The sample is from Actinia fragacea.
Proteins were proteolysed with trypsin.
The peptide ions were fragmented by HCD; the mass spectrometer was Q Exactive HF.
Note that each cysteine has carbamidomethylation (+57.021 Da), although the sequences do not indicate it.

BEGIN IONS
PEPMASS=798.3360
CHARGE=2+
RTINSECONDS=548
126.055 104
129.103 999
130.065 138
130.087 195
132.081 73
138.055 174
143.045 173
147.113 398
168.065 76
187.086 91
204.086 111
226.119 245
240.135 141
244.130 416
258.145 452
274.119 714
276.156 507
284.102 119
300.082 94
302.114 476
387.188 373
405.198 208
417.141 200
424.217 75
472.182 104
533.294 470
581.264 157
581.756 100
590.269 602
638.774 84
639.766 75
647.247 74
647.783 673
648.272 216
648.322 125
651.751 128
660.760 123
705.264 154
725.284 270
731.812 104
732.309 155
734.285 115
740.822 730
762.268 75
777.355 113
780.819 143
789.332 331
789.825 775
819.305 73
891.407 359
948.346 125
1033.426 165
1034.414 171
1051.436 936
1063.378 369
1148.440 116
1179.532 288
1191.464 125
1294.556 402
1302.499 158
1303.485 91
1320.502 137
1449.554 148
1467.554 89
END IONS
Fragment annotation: -
First choice: none found
Measured neutral mass: 1594.657 Da